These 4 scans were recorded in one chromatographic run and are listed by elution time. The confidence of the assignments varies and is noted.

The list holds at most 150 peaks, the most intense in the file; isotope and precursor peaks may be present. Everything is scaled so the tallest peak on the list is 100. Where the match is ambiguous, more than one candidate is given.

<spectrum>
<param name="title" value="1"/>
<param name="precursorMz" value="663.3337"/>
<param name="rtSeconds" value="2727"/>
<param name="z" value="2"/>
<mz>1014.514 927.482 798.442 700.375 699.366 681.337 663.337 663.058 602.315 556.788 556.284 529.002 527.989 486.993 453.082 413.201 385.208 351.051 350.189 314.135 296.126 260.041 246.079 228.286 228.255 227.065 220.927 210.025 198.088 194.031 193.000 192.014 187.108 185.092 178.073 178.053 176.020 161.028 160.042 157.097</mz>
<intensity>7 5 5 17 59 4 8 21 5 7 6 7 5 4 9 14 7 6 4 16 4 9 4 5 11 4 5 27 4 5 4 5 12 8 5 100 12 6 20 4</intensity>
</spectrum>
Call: DVPSEVPPATEGK - 0.98
Mass error: +1.3 ppm
Peak assignments: y7 at 699.366, y7 13C at 700.375, internal-PSE at 314.135, internal-VPSE at 413.201, a2 at 187.108, precursor++ at 663.337, y10 at 1014.514, y11++ 13C at 556.788, y11++ at 556.284, y8 at 798.442, y9 at 927.482, y6 at 602.315, y7++ at 350.189, internal-PSE-H2O at 296.126

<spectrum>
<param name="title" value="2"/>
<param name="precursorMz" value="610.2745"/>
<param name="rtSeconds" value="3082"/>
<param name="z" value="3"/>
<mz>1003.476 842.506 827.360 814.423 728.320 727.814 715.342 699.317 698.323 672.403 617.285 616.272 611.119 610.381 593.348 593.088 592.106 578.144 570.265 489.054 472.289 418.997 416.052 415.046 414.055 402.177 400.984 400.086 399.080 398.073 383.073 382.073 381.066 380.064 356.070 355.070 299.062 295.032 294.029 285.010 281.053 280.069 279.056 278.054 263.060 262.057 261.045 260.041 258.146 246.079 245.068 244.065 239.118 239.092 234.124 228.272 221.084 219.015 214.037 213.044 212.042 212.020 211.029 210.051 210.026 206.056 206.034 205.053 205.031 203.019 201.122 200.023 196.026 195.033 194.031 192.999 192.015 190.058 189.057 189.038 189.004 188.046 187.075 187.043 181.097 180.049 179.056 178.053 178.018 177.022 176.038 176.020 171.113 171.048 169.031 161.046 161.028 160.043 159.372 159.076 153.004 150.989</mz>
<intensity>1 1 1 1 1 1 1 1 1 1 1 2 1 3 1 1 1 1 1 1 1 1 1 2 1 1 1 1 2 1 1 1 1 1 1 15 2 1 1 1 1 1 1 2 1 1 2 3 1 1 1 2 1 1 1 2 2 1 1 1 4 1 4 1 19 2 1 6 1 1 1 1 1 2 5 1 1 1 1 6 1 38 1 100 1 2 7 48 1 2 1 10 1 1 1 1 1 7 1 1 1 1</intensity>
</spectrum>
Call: THYVDVTGEEQFM(ox)EK - 0.55
Peak assignments: b5 at 616.272, y4 at 570.265, b3 at 402.177, b6 at 715.342, b2 at 239.118, y6 at 827.360, y5 at 698.323, y2-H2O at 258.146

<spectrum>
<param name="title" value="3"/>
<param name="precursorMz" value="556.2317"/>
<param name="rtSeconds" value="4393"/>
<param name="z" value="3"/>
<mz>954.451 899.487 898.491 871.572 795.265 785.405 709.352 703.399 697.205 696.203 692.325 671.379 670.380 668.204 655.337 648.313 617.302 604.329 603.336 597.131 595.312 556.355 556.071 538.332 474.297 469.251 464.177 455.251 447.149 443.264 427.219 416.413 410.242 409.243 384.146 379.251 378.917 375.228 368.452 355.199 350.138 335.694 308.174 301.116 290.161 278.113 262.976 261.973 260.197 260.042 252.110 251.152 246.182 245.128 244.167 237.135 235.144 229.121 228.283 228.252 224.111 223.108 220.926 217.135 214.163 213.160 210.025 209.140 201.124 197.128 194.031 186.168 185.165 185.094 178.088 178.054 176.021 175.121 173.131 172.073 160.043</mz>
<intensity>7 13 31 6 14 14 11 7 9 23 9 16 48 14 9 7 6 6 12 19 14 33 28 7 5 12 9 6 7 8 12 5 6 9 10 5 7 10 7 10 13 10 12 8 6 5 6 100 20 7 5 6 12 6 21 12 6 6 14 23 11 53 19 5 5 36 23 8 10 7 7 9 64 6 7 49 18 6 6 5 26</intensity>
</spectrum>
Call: no peptide assigned

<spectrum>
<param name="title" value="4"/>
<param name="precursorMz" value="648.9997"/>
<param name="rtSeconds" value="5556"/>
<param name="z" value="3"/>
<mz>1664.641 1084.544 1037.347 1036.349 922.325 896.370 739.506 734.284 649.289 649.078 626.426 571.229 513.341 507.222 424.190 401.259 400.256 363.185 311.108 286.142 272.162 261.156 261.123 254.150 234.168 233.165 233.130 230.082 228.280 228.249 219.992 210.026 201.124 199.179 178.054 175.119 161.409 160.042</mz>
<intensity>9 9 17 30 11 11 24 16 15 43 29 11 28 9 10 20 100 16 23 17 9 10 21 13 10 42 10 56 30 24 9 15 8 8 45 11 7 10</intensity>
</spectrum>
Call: YM(ox)PYYTQNELILPGVK - 0.90
Mass error: +3.6 ppm
Peak assignments: y4 at 400.256, y6 at 626.426, y5 at 513.341, y7 at 739.506, b2 at 311.108, y4 13C at 401.259, b5 at 734.284, internal-PGV at 254.150, b4 at 571.229, internal-PYY at 424.190, b4-CH4SO at 507.222

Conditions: Organism(s): Temnothorax nylanderi. The study asks how the cestode Anomotaenia brevis changes its ant intermediate host Temnothorax nylanderi, which lives longer and changes behaviour and colour when infected. Haemolymph proteomes of infected ants and uninfected ants were compared to find parasite-secreted proteins and shifts in host proteins. The peptides come from proteins digested with trypsin. Spectra were acquired by HCD fragmentation; the instrument was Q Exactive HF.